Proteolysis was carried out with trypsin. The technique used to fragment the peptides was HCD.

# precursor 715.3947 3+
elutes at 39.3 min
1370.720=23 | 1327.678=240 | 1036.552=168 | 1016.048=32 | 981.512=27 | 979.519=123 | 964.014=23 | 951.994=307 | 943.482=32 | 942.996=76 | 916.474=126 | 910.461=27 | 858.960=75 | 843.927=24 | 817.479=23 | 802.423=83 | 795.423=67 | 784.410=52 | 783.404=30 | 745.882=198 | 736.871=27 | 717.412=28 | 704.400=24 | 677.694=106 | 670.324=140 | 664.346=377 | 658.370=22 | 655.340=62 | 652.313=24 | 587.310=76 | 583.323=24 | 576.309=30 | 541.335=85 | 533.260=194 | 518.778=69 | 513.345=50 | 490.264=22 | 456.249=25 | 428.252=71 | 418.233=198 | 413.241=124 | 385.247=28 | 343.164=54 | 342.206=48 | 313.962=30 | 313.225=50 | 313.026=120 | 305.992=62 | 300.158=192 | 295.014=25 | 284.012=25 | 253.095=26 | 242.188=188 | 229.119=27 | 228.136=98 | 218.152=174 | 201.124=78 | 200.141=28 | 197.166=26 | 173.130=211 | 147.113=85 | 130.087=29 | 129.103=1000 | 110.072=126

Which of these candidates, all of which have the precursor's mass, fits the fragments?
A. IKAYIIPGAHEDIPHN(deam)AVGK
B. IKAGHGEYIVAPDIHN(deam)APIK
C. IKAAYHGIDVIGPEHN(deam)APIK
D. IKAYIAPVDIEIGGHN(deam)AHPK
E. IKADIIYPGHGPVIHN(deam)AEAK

It is E, IKADIIYPGHGPVIHN(deam)AEAK. The number of matched b and y ions is 6 for A, 7 for B, 7 for C, 7 for D and 26 for E.

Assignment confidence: confident, 99%
Assignments: y1-H2O = 129.103; y13++ = 664.346; y18++ = 951.994; y13 = 1327.678; y14++ = 745.882; y4 = 418.233; y5 = 533.260; int ADI = 300.158; b2 = 242.188; y2 = 218.152; y10 = 1036.552; y6 = 670.324; y17++ = 916.474; Imm-H = 110.072; int ADII = 413.241; y9 = 979.519; y19+++ = 677.694; y1 = 147.113; b5 = 541.335; y15++ = 802.423; y2-NH3 = 201.124; y18-H2O++ = 942.996; y11++ = 587.310; y16++ = 858.960; b4 = 428.252; y10++ = 518.778; y13-H2O++ = 655.340; a5 = 513.345; b3 = 313.225; int DII = 342.206; y18-NH3++ = 943.482; y19++ = 1016.048; y7 = 783.404; y1-NH3 = 130.087; y2-H2O = 200.141; y14-H2O++ = 736.871; int DI = 229.119; int HN(deam) = 253.095; b11++ = 583.323; y6-H2O = 652.313; b7 = 817.479; b18++ = 964.014; y9++ = 490.264